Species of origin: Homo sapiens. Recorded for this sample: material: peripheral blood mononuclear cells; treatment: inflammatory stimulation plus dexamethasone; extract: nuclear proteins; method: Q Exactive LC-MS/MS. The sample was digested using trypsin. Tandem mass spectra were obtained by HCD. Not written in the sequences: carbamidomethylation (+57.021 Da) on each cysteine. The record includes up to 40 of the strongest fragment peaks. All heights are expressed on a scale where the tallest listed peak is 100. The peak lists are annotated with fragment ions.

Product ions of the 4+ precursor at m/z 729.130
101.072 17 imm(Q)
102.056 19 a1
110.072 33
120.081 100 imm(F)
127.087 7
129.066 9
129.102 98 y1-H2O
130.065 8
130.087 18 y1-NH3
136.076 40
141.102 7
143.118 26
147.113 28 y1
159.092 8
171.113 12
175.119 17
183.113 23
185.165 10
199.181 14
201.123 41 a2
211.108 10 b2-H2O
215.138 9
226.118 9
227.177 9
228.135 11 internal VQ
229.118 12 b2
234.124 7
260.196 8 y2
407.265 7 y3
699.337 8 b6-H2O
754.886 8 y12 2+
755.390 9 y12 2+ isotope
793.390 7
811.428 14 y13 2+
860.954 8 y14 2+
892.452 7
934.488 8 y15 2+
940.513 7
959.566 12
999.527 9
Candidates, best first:
1. EVVQNFAKEFVISDRKELEEDFIK with an M+1 precursor 0.50
2. EVVQN[Deamidated]FAKEFVISDRKELEEDFIK 0.25
3. EVVQ[Deamidated]NFAKEFVISDRKELEEDFIK 0.15
Taxon: Homo sapiens